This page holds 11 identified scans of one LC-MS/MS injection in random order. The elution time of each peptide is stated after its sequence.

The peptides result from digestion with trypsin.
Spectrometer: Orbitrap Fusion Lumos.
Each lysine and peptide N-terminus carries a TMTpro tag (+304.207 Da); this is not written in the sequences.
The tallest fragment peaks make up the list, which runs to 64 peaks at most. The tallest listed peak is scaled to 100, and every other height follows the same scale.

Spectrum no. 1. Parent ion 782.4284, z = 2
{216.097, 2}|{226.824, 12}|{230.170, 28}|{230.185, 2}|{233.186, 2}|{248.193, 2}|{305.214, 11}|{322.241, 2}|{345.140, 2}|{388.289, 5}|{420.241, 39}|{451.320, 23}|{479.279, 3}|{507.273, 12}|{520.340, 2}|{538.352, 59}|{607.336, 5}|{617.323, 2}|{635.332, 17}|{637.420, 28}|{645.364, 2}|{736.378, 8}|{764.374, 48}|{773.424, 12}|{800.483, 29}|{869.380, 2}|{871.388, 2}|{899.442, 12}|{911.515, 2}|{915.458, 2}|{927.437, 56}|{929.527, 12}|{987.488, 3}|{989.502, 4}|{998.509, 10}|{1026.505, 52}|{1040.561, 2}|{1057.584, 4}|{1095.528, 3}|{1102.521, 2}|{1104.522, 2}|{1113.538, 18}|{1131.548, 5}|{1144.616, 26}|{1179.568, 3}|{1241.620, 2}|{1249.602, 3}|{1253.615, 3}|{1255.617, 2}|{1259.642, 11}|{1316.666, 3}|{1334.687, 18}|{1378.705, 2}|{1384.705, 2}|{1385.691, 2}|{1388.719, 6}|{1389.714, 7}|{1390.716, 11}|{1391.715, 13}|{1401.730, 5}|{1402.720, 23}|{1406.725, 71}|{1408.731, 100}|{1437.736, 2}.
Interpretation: DSQEYVSK
Probability: 0.99
Annotated peaks:
  216.097 internal-SQ
  305.214 whole tag
  345.140 internal-SQE
  420.241 b1
  451.320 y1
  479.279 a2
  507.273 b2
  520.340 y2-H2O
  538.352 y2
  607.336 a3
  617.323 b3-H2O
  635.332 b3
  637.420 y3
  736.378 a4
  764.374 b4
  773.424 precursor-H2O^2
  800.483 y4
  899.442 a5
  911.515 y5-H2O
  927.437 b5
  929.527 y5
  998.509 a6
  1026.505 b6
  1040.561 y6-NH3
  1057.584 y6
  1095.528 b7-H2O
  1113.538 b7
  1144.616 y7
RT: 43.5 min

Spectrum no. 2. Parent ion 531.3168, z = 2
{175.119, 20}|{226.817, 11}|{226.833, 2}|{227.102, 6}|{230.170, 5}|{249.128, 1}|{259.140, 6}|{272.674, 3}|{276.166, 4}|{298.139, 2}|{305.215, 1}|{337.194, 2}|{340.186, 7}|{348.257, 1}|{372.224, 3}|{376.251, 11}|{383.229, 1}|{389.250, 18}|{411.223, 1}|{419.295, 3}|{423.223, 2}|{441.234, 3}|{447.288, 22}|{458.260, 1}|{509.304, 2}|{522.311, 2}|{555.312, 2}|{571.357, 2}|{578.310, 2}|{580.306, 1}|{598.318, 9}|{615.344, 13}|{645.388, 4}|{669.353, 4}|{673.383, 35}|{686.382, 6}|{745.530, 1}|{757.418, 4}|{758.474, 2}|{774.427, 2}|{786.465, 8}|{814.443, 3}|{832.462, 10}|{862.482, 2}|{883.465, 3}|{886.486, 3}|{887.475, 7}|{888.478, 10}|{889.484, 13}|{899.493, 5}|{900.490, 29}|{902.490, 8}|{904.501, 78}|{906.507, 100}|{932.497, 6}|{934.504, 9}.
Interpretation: AAPEITR
Probability: 0.98
Annotated peaks:
  175.119 y1
  259.140 y2-NH3
  276.166 y2
  298.139 internal-APE
  305.215 whole tag
  340.186 internal-PEI
  348.257 a1
  372.224 y3-NH3
  376.251 b1
  389.250 y3
  411.223 internal-APEI
  419.295 a2
  441.234 internal-PEIT
  447.288 b2
  522.311 precursor-H2O^2
  598.318 y5-NH3
  615.344 y5
  645.388 a4
  669.353 y6-NH3
  673.383 b4
  686.382 y6
  758.474 a5
  786.465 b5
RT: 38.7 min

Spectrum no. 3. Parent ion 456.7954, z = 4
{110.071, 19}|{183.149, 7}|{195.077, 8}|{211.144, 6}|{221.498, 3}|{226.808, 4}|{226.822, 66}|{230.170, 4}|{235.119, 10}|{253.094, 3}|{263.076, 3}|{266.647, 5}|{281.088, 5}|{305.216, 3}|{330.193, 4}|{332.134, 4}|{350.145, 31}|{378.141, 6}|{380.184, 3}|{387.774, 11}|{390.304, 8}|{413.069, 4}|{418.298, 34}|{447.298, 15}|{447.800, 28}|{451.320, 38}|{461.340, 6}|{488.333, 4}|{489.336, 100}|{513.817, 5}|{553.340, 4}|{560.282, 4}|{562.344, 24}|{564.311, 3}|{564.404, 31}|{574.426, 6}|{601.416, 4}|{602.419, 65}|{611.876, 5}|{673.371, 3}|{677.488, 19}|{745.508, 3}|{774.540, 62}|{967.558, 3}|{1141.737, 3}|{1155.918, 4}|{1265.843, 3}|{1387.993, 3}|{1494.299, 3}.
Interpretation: LAIVPDHPLLK
Probability: 0.99
Annotated peaks:
  110.071 Imm-H
  183.149 internal-PL-CO
  211.144 internal-PL
  235.119 internal-HP
  253.094 internal-DH
  305.216 whole tag
  350.145 internal-PDH
  387.774 y4^2
  390.304 a1
  418.298 b1
  451.320 y1
  461.340 a2
  489.336 b2
  513.817 y6^2
  553.340 y7-H2O^2
  560.282 internal-PDHPL
  562.344 y7^2
  564.404 y2
  574.426 a3
  602.419 b3
  611.876 y8^2
  673.371 internal-PDHPLL
  677.488 y3
  774.540 y4
RT: 77.2 min

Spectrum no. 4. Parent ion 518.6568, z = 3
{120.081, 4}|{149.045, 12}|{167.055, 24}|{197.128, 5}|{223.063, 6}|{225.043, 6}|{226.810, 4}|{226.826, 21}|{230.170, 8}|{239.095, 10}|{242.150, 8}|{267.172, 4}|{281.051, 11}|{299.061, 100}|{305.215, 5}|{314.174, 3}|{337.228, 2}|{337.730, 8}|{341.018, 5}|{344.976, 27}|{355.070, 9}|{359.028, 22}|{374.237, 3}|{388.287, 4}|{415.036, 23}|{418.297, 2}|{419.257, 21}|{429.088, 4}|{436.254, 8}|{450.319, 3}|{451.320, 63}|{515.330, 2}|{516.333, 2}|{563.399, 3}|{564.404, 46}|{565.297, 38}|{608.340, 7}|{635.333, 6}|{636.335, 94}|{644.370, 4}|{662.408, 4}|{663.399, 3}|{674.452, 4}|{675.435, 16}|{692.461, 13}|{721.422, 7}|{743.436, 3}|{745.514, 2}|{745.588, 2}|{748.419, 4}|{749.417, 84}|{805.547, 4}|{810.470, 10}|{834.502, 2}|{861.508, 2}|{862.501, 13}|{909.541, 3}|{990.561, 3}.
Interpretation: MEALLQLK
Probability: 0.99
Annotated peaks:
  242.150 internal-LQ
  305.215 whole tag
  436.254 b1
  451.320 y1
  564.404 y2
  565.297 b2
  608.340 a3
  636.335 b3
  674.452 y3-H2O
  675.435 y3-NH3
  692.461 y3
  721.422 a4
  749.417 b4
  805.547 y4
  834.502 a5
  862.501 b5
  990.561 b6
RT: 85.0 min

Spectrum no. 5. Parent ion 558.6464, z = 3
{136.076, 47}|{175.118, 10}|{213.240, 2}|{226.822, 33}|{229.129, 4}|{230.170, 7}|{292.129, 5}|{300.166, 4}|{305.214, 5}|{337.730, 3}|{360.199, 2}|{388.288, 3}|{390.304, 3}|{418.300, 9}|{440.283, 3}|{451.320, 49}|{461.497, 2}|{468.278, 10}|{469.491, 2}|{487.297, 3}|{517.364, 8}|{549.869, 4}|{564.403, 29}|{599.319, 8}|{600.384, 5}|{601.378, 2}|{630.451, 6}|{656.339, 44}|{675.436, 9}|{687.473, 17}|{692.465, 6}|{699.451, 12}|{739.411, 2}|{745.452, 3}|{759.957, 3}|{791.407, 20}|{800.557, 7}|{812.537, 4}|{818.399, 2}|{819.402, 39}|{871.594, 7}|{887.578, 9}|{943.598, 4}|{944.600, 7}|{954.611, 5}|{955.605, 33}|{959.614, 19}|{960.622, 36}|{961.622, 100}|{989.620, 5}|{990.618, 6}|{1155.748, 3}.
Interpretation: YMGYYQLK
Probability: 0.99
Annotated peaks:
  136.076 Imm-Y
  305.214 whole tag
  440.283 a1
  451.320 y1
  468.278 b1
  564.403 y2
  599.319 b2
  656.339 b3
  675.436 y3-NH3
  692.465 y3
  791.407 a4
  819.402 b4
Likely also present: LVIGIAAR (2+), giving y1 175.118, y5 487.297, b2 517.364, y6 600.384, b3 630.451, b4 687.473, y7 699.451, b5 800.557, b6 871.594
RT: 70.4 min

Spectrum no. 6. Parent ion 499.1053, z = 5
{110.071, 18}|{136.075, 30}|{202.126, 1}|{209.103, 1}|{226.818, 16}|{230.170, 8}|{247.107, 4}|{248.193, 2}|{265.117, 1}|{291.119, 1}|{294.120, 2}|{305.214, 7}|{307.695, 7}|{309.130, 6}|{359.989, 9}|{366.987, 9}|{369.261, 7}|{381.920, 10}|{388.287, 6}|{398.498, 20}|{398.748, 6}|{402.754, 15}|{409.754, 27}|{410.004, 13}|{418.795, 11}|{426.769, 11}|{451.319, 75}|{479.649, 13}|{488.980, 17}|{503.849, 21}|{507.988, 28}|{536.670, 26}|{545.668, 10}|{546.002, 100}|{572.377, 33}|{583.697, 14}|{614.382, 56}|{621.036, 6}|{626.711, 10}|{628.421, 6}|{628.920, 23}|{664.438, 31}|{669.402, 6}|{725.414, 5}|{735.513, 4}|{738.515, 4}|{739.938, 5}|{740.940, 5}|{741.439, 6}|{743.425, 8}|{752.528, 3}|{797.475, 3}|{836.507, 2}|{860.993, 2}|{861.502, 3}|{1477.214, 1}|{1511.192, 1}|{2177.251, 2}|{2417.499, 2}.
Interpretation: KVIGHLAHGNLEYK
Probability: 0.99
Annotated peaks:
  110.071 Imm-H
  136.075 Imm-Y
  209.103 internal-AH
  305.214 whole tag
  307.695 y2^2
  309.130 internal-HGN
  369.261 b1^2
  381.920 b5^3
  418.795 b2^2
  451.319 y1
  488.980 b8^3
  503.849 b4^2
  507.988 b9^3
  546.002 b10^3
  572.377 b5^2
  583.697 b11^3
  614.382 y2
  626.711 b12^3
  628.920 b6^2
  664.438 b7^2
  725.414 y3-H2O
  743.425 y3
RT: 54.9 min

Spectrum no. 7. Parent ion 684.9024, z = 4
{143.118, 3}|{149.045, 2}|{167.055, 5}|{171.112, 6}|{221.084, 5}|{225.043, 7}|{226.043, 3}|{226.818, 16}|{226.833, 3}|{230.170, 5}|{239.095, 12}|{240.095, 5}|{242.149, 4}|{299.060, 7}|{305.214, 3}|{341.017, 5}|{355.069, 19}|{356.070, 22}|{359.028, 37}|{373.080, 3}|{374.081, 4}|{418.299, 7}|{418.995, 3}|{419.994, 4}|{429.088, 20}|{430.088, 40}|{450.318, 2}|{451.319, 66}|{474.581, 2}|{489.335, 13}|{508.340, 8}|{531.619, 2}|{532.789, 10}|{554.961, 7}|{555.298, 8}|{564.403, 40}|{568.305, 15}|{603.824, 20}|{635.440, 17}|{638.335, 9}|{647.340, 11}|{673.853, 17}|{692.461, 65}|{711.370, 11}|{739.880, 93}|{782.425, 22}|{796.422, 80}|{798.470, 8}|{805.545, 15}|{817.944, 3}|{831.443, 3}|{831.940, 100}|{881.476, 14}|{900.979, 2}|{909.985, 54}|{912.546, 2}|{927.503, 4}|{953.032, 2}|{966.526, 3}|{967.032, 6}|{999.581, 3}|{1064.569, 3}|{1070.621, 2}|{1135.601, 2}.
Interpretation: IAPPDEHAASAGGLAVGILGALK
Probability: 0.99
Annotated peaks:
  143.118 internal-GL-CO
  171.112 internal-GL
  242.149 internal-GLA
  305.214 whole tag
  418.299 b1
  451.319 y1
  489.335 b2
  532.789 b7^2
  564.403 y2
  568.305 b8^2
  603.824 b9^2
  635.440 y3
  638.335 b10-H2O^2
  647.340 b10^2
  673.853 b11-H2O^2
  692.461 y4
  711.370 b12^2
  739.880 b13^2
  796.422 b14^2
  798.470 b5
  805.545 y5
  831.940 b15^2
  881.476 b16^2
  900.979 b17-H2O^2
  909.985 b17^2
  927.503 b6
  966.526 b18^2
  967.032 b18^2 isotope
  1064.569 b7
  1135.601 b8
RT: 87.7 min

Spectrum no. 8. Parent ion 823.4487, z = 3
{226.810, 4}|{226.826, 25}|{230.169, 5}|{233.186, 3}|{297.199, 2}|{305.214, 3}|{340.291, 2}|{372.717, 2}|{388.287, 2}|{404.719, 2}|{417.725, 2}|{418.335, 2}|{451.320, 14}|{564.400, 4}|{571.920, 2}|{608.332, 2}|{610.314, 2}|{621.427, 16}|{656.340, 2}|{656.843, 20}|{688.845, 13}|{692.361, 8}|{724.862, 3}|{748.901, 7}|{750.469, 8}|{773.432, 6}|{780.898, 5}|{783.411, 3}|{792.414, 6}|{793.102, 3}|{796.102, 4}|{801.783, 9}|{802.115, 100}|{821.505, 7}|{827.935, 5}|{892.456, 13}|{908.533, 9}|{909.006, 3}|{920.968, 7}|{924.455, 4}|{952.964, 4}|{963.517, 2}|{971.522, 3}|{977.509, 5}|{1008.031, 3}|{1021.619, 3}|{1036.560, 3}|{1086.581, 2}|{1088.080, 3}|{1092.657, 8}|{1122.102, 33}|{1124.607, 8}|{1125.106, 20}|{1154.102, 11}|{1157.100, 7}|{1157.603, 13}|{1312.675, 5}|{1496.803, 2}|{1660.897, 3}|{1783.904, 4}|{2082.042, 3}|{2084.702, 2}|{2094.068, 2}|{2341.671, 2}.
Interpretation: M[+15.9949]AERPEVQDALSAEGLK
Probability: 0.99
Annotated peaks:
  305.214 whole tag
  404.719 b4^2
  451.320 y1
  564.400 y2
  621.427 y3
  688.845 b9^2
  750.469 y4
  773.432 y12-H2O^2
  780.898 b11^2
  802.115 precursor-CH4SO^3
  821.505 y5
  908.533 y6
  909.006 y14^2
  924.455 b14^2
  952.964 b15^2
  1021.619 y7
  1092.657 y8
  1312.675 b9-CH4SO
  1496.803 b11-CH4SO
  1660.897 y13
  1783.904 b14-CH4SO
RT: 61.7 min

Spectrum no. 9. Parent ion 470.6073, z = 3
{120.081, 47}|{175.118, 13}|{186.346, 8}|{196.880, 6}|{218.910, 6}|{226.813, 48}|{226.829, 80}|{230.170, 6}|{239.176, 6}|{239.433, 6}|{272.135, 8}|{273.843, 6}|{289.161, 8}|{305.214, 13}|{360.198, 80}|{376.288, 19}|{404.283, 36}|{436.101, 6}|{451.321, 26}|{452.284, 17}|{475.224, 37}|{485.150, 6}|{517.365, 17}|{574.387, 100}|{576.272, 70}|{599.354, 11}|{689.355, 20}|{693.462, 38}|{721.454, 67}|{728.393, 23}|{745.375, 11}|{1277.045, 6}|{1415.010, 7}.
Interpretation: VLGFITDAGGR
Probability: 0.99
Annotated peaks:
  120.081 Imm-F
  175.118 y1
  272.135 y3-NH3
  289.161 y3
  305.214 whole tag
  360.198 y4
  376.288 a1
  404.283 b1
  475.224 y5
  517.365 b2
  574.387 b3
  576.272 y6
  689.355 y7
  693.462 a4
  721.454 b4
RT: 82.4 min

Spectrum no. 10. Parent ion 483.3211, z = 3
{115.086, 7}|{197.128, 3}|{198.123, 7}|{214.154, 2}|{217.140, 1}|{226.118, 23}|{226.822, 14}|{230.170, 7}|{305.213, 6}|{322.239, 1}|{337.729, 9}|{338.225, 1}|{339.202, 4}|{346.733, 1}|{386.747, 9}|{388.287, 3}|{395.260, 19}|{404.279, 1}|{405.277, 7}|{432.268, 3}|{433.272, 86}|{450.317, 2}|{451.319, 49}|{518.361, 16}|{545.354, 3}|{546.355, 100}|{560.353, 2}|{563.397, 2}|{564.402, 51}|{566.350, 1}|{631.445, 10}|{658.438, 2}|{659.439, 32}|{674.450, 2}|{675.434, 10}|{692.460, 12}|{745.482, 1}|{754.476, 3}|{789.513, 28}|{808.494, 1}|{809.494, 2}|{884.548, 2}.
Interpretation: QLIPQLK
Probability: 0.99
Annotated peaks:
  198.123 internal-PQ-CO
  226.118 internal-PQ
  305.213 whole tag
  339.202 internal-IPQ
  346.733 y3^2
  386.747 y4-NH3^2
  395.260 y4^2
  405.277 a1
  433.272 b1
  451.319 y1
  518.361 a2
  546.355 b2
  564.402 y2
  631.445 a3
  659.439 b3
  674.450 y3-H2O
  675.434 y3-NH3
  692.460 y3
  789.513 y4
  884.548 b5
RT: 72.8 min

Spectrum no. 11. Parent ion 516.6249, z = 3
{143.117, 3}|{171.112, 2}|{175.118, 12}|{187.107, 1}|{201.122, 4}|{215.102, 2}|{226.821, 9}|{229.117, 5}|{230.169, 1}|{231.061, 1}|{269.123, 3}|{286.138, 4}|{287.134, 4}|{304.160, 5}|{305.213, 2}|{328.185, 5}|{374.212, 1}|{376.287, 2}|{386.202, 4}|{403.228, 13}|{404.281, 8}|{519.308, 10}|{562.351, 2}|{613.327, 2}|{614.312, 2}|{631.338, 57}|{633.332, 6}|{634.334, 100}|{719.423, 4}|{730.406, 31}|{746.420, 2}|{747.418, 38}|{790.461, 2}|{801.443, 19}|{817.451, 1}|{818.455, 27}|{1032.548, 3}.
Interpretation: VDDLAVDLVER
Probability: 0.99
Annotated peaks:
  143.117 internal-AV-CO
  171.112 internal-AV
  175.118 y1
  187.107 internal-VD-CO
  201.122 internal-DL-CO
  215.102 internal-VD
  229.117 internal-DL
  231.061 internal-DD
  286.138 internal-AVD
  287.134 y2-NH3
  304.160 y2
  305.213 whole tag
  328.185 internal-VDL
  376.287 a1
  386.202 y3-NH3
  403.228 y3
  404.281 b1
  519.308 b2
  613.327 y5-H2O
  614.312 y5-NH3
  631.338 y5
  634.334 b3
  719.423 a4
  730.406 y6
  747.418 b4
  790.461 a5
  801.443 y7
  818.455 b5
  1032.548 b7
RT: 79.9 min